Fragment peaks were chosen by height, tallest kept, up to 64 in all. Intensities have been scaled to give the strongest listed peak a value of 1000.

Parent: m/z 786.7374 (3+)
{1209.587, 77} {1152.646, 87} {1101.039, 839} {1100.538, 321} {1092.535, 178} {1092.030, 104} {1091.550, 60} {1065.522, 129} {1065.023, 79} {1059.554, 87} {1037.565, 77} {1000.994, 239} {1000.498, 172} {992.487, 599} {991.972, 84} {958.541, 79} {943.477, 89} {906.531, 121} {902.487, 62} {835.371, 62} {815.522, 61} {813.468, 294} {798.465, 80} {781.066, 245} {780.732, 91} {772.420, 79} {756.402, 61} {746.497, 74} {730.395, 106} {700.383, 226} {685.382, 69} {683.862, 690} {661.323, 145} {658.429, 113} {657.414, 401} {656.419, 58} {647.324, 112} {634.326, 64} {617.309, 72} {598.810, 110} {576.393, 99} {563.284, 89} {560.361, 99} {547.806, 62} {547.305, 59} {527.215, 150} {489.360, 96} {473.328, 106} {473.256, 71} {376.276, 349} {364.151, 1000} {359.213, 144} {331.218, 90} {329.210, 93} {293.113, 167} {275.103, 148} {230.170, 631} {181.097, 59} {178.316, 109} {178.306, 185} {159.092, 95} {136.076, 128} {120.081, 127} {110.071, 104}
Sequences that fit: no confident match

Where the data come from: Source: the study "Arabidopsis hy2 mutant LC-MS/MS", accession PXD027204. The sample material stems from Arabidopsis thaliana. The sample: strain: Col-4; material: seedlings; genotype: wild type; medium: half-strength Murashige and Skoog, 1% sucrose, agar; fraction: 5. The sample was digested using trypsin. MS/MS on Orbitrap Fusion Lumos, fragmentation by HCD.